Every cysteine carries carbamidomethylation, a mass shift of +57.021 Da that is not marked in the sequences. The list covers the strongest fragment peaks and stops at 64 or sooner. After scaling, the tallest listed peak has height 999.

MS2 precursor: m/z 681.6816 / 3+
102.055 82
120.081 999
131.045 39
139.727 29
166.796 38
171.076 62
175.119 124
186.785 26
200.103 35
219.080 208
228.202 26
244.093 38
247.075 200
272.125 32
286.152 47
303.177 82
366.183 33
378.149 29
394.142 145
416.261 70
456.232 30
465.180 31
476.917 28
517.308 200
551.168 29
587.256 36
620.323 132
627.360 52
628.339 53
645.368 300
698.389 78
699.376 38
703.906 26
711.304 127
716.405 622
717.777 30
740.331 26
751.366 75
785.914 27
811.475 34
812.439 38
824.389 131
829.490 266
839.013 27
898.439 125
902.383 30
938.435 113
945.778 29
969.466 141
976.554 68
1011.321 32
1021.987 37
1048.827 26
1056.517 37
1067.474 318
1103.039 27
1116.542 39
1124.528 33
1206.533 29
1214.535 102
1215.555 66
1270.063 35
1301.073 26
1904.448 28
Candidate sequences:
#1 (+43.01)-DLSSHQLNEFLAQTLQR (confidence 99%)
Modified residues: carbamylation on the N-terminus; Elemental formula: C87H139N27O30; Intensity explained: 66%; Bond coverage: 12 of 16; Protein match: Leukotriene A-4 hydrolase (LTA4H, P09960); Species: Homo sapiens; Measured neutral mass: 2042.023 Da; Residues whose order the peaks leave open: D1-L2, S3-Q6
Marked peaks:
102.055 → immonium E
120.081 → immonium F
131.045 → a1
175.119 → y1
200.103 → int. AQ
244.093 → int. NE
272.125 → b2
286.152 → y2-NH3
303.177 → y2
416.261 → y3
517.308 → y4
627.360 → y5-H2O
628.339 → y5-NH3
645.368 → y5
698.389 → y6-H2O
699.376 → y6-NH3
711.304 → b6
716.405 → y6
811.475 → y7-H2O
824.389 → b7
829.490 → y7
938.435 → b8
976.554 → y8
1067.474 → b9
1214.535 → b10

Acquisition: Organism of origin: Homo sapiens. The sample: clinical group: histologically normal; time: adult; material: monocytes; extract: basic reversed-phase peptide fractionation; method: basic reversed-phase fractionation, LTQ Orbitrap Velos; fraction: 14. The digesting enzyme was trypsin. Fragmented using HCD.